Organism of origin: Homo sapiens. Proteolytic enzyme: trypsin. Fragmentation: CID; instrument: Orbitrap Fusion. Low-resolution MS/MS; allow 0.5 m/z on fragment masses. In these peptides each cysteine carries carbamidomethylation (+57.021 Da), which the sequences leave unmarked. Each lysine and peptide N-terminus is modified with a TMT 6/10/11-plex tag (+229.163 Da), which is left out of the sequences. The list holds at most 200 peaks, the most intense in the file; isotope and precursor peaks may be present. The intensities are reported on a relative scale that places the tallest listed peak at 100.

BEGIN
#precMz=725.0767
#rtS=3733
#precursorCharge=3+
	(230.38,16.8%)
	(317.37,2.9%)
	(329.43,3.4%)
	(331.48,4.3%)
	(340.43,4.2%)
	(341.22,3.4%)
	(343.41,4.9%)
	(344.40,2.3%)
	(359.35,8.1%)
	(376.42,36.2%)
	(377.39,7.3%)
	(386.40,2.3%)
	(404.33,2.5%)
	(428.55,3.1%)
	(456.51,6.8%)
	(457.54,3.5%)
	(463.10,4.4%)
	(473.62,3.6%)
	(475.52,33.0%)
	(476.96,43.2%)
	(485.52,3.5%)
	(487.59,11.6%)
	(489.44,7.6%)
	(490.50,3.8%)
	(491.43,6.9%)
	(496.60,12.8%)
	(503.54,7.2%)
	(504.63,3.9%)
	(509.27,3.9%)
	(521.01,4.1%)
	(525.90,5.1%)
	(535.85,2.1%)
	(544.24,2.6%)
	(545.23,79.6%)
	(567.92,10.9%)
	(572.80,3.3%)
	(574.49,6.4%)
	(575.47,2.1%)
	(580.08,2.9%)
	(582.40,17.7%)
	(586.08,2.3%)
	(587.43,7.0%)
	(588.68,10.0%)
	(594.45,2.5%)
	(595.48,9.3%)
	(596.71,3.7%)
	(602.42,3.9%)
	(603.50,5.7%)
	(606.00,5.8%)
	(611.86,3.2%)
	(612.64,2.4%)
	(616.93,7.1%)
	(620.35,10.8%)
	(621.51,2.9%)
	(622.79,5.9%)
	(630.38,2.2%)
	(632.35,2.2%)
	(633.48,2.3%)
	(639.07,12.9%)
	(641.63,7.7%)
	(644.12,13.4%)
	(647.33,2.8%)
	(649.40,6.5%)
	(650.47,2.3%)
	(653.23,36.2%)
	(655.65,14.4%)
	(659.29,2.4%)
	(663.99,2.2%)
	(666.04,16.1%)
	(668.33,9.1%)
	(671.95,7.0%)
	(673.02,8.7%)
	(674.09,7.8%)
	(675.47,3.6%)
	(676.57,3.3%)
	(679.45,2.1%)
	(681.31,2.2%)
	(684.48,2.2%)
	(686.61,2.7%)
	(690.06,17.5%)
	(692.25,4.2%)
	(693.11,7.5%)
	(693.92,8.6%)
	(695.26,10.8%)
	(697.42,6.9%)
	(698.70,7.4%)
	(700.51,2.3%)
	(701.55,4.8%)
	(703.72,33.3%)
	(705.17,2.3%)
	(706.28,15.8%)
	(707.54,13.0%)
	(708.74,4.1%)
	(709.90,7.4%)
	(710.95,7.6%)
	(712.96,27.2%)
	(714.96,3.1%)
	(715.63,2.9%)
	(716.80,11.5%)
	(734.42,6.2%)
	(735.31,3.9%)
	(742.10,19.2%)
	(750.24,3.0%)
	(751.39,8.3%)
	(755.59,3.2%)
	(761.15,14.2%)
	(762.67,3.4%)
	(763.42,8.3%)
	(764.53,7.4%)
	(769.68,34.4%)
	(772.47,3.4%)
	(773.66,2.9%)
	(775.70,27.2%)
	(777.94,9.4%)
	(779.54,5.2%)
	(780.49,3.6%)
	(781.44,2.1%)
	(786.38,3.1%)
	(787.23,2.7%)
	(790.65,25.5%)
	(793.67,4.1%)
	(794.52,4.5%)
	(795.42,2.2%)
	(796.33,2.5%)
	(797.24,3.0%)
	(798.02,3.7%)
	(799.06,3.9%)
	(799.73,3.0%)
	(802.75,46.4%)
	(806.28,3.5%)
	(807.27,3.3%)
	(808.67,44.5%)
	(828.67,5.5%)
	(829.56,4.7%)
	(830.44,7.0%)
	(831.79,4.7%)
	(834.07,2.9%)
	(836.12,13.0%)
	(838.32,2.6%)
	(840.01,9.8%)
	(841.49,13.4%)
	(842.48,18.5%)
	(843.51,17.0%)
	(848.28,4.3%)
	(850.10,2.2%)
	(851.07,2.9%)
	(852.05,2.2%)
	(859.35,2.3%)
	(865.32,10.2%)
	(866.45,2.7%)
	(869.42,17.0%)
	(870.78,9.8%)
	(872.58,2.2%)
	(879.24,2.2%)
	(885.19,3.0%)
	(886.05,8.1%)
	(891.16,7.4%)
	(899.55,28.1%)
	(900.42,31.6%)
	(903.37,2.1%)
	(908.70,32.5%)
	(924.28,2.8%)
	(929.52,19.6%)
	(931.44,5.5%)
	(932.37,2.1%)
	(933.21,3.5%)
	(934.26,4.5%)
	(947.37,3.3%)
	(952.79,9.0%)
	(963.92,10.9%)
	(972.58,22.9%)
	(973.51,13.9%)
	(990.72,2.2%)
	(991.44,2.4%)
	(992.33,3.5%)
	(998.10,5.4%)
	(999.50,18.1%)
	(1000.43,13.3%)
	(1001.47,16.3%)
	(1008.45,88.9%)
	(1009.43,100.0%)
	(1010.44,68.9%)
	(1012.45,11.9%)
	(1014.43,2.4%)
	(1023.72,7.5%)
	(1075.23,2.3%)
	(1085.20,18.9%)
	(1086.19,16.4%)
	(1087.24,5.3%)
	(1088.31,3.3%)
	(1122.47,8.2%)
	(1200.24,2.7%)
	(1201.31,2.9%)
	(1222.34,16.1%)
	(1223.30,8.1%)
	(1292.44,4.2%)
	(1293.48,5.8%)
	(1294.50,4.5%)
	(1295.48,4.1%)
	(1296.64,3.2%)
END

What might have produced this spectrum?
1. SSVLKDSEYGCLK 0.99

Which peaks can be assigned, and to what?
y1 = 376.42 | y2 = 489.44 | y3 = 649.40 | y4 = 706.28 | y5 = 869.42 | y10++ = 836.12 | b2 = 404.33 | b5++ = 487.59 | b6++ = 545.23 | b7++ = 588.68 | b8++ = 653.23 | b10++ = 763.42 | b12++ = 899.55 | b8-H2O++ = 644.12 | a3 = 475.52 | y1 isotope = 377.39 | y3 isotope = 650.47